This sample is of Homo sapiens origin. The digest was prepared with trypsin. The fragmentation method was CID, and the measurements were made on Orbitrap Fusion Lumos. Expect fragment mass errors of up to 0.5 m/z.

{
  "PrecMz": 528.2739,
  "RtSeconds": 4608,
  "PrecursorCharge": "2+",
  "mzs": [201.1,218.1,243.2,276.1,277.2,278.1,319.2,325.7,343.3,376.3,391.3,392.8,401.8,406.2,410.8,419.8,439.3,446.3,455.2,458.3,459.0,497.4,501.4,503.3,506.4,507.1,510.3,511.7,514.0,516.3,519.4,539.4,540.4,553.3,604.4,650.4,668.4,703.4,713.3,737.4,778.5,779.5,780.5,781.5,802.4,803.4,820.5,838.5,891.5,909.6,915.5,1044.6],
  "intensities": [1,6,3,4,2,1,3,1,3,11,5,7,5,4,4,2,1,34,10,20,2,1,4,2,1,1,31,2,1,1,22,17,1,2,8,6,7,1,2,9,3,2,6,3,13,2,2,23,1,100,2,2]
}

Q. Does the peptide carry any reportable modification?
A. Yes, modified as follows: a TMT 6/10/11-plex tag on the N-terminus and carbamidomethylation on C2.

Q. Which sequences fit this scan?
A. [TMT6plex]-LC[Carbamidomethyl]FSTAQ
Chance of being right: 0.99
Also possible: none

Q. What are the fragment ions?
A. 909.6: b6, 838.5: b5, 519.4: p-H2O^2+, 737.4: b4, 650.4: b3, 218.1: y2, 406.2: y4, 319.2: y3, 343.3: b1, 820.5: b5-H2O, 503.3: b2, 891.5: b6-H2O

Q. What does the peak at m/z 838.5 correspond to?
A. Ion b5 is the peak at m/z 838.5: the first 5 residues (LCFST), charge 1+.

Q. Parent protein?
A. Heterogeneous nuclear ribonucleoprotein L (HNRNPL, P14866), residues 580 to 586.

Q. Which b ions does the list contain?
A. b1, b2, b3, b4, b5 and b6.